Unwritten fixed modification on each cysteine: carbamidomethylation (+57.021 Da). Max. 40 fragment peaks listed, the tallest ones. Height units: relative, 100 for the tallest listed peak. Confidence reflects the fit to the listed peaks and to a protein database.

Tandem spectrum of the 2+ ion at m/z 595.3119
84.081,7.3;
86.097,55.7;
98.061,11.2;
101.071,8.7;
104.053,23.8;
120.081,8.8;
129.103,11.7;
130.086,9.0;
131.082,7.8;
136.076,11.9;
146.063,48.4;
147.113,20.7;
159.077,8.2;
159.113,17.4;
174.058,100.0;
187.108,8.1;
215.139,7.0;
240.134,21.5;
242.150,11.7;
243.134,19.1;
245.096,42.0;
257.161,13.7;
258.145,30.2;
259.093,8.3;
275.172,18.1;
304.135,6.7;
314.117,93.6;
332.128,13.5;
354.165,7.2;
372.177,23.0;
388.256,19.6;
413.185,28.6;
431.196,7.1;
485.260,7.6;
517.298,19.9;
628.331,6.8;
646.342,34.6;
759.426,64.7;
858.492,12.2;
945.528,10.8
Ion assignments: 147.113: y1+ +K, 275.172: y2+ +Q, 388.256: y3+ +L, 517.298: y4+ +E, 646.342: y5+ +E, 759.426: y6+ +L, 858.492: y7+ +V, 945.528: y8+ +S, 174.058: b1+ +[+42.0106]-M, 245.096: b2+ +A, 332.128: b3+ +S, 431.196: b4+ +V, 129.103: y1-H2O+, 130.086: y1-NH3+, 257.161: y2-H2O+, 258.145: y2-NH3+, 628.331: y5-H2O+, 314.117: b3-H2O+, 413.185: b4-H2O+, 146.063: a1+, 304.135: a3+, 131.082: int(AS-CO), 159.077: int(AS), 159.113: int(SV-CO), 187.108: int(SV), 215.139: int(LE-CO), 242.150: int(LQ), 243.134: int(LE), 259.093: int(EE), 354.165: int(LEE-H2O), 372.177: int(LEE), 485.260: int(LEEL), 84.081: imm K-NH3, 86.097: imm L/I, 101.071: imm Q, 104.053: imm M
Sequence: [+42.0106]-MASVLEELQK (confidence 99%)
Modified residues: acetylation on the N-terminus
Elemental formula: C51H88N12O18S
Monoisotopic mass: 1188.6060 Da
Error: +2.7 ppm
Backbone bonds with an ion: 9 of 9
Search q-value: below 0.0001
Protein: Calcyclin-binding protein (Cacybp, Q9CXW3)
Residues: 1-10
Protein's organism: Mus musculus
Measured neutral mass: 1188.609 Da
Order not shown by the fragments: none

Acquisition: Sample organism: Mus musculus. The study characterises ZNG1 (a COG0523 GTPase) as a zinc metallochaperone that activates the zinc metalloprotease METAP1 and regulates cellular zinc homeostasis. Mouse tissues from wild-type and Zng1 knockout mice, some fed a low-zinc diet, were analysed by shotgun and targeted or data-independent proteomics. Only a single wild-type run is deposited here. The sample: genotype: wild type. Digestion was done with trypsin. The fragmentation method was HCD.